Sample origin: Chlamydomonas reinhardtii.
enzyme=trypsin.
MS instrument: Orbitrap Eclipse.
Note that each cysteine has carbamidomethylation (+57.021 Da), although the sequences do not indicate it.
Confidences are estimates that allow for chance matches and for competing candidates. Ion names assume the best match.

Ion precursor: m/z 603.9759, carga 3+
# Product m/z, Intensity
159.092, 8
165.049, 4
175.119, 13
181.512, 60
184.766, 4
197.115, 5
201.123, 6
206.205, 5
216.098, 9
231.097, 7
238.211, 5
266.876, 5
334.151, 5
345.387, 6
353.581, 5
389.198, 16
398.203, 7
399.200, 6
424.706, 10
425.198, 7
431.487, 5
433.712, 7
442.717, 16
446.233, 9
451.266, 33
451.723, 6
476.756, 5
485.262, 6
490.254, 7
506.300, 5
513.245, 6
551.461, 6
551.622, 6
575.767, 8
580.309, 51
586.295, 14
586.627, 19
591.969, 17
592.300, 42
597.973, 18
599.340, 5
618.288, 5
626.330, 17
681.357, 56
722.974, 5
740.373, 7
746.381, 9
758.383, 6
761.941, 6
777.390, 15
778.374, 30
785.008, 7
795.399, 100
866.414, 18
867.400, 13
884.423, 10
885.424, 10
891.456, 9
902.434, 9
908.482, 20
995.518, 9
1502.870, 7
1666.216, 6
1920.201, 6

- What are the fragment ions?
  175.119: y1 +R, 451.266: y3 +YL, 580.309: y4 +E, 681.357: y5 +T, 795.399: y6 +N, 398.203: y6++, 908.482: y7 +L, 995.518: y8 +S, 758.383: b6, 902.434: b8 +GS, 451.723: b8++, 777.390: y6-H2O, 778.374: y6-NH3, 389.198: y6-H2O++, 891.456: y7-NH3, 446.233: y7-NH3++, 513.245: b4-H2O, 626.330: b5-H2O, 740.373: b6-H2O, 399.200: b7-H2O++, 884.423: b8-H2O, 442.717: b8-H2O++, 597.973: precursor-H2O+++, 201.123: internal-SL, 216.098: internal-NT, 231.097: internal-TE, 159.092: immonium W, 885.424: b8-H2O isotope

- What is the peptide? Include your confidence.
  ESKWLNGSLNTEYLR
ID confidence: high
Not ruled out: nothing close